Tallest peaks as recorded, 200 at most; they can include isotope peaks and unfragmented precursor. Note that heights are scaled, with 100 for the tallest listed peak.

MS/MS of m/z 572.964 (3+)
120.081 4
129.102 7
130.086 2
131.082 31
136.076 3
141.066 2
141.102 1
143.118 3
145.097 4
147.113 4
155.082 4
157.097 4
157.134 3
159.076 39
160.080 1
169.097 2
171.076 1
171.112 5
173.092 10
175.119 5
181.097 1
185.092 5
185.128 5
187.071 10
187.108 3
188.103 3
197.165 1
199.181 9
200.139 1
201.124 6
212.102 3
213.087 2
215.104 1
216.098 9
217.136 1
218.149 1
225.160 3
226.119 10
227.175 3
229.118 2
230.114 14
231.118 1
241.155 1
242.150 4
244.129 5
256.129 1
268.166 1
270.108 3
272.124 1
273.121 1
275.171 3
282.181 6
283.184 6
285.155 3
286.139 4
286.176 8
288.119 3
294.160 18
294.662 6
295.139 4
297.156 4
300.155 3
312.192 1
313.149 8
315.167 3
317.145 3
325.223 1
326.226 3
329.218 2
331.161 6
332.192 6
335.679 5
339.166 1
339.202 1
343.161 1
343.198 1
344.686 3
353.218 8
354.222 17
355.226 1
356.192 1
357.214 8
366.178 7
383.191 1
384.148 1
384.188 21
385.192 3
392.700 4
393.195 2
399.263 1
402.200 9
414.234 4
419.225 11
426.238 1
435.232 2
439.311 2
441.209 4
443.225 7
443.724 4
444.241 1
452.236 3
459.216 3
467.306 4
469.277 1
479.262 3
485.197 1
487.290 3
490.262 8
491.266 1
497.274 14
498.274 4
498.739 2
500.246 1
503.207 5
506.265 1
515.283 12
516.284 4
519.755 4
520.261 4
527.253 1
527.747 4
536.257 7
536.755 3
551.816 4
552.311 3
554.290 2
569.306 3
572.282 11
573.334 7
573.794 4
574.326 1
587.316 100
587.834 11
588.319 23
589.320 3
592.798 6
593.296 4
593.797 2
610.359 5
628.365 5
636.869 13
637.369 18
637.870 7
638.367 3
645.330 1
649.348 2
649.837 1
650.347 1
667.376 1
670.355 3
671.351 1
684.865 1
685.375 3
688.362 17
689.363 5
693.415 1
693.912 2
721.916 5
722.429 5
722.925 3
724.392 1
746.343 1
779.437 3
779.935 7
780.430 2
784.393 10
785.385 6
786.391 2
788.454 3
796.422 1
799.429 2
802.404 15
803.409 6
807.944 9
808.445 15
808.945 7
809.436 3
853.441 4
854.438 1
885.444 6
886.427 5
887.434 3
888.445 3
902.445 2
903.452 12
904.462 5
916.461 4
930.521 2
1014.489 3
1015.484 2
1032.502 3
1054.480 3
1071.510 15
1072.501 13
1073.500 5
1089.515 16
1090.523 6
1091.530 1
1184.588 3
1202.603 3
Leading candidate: SAATALIGQ[Deamidated]TNTPASGGAK, probability 0.95
Monoisotopic mass: 1715.8690 Da
Fragment assignments: 587.316 [y7], 159.076 [b2], 131.082 [a2], 588.319 [y7+i], 384.188 [b5-H2O], 294.160 [y7(2+)], 688.362 [y8], 1089.515 [y12], 802.404 [y9], 1071.510 [y12-H2O], 497.274 [b6-H2O], 230.114 [b3], 903.452 [y10], 515.283 [b6], 419.225 [y5], 226.119 [int AAT-H2O], 173.092 [int AT], 187.071 [int GQ[Deamidated]], 784.393 [y9-H2O], 216.098 [int TN], 402.200 [b5], 199.181 [int LI-CO], 357.214 [int ATAL], 286.176 [int TAL], 313.149 [b4-H2O], 490.262 [y6], 536.257 [y12-H2O(2+)], 443.225 [y10-H2O(2+)], 129.102 [y1-H2O], 785.385 [y9-NH3], 1090.523 [y12+i], 332.192 [y4], 592.798 [y13-H2O(2+)], 885.444 [y10-H2O], 803.409 [y9+i], 331.161 [b4], 201.124 [y2-NH3], 294.662 [y7(2+)+i], 886.427 [y10-NH3], 904.462 [y10+i], 610.359 [b7-H2O], 689.363 [y8+i], 171.112 [int IG], 628.365 [b7], 244.129 [int AAT], 185.128 [int AL], 335.679 [y8-H2O(2+)], 516.284 [b6+i], 593.296 [y13-H2O(2+)+i], 155.082 [int AT-H2O], 392.700 [y9-H2O(2+)], 443.724 [y10-H2O(2+)+i], 441.209 [int PASGGA], 498.274 [b6-H2O+i], 147.113 [y1], 145.097 [int AT-CO], 487.290 [a6], 1202.603 [y13], 288.119 [int GQ[Deamidated]T], 536.755 [y12-H2O(2+)+i], 344.686 [y8(2+)], 317.145 [int TNT], 285.155 [y7-H2O(2+)], 1184.588 [y13-H2O], 670.355 [y8-H2O], 300.155 [int IGQ[Deamidated]], 227.175 [int LI], 315.167 [y4-NH3], 385.192 [b5-H2O+i], 157.134 [int AL-CO], 589.320 [y7+2i], 270.108 [int GQ[Deamidated]T-H2O], 569.306 [y7-H2O], 888.445 [y10-NH3+2i], 1014.489 [y11-H2O], 887.434 [y10-NH3+i], 212.102 [b3-H2O], 275.171 [y3], 188.103 [int TN-CO], 143.118 [int IG-CO], 1032.502 [y11], 1015.484 [y11-H2O+i], 593.797 [y13-H2O(2+)+2i], 141.066 [b2-H2O], 786.391 [y9-NH3+i], 169.097 [int PA], 130.086 [y1-NH3], 393.195 [y9-NH3(2+)], 141.102 [int PA-CO], 160.080 [b2+i], 256.129 [int PAS], 1091.530 [y12+2i], 796.422 [b9-H2O], 491.266 [y6+i], 399.263 [int TALI], 667.376 [b8-H2O], 268.166 [int TAL-H2O], 649.837 [y14-NH3(2+)], 231.118 [b3+i], 684.865 [y15-H2O(2+)], 200.139 [y2-H2O], 218.149 [y2], 273.121 [int ASGG]

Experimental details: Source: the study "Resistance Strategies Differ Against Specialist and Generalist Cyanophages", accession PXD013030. Sample conditions: organism: Synechococcus; treatment: uninfected. The digesting enzyme was trypsin. Instrument: Q Exactive, HCD.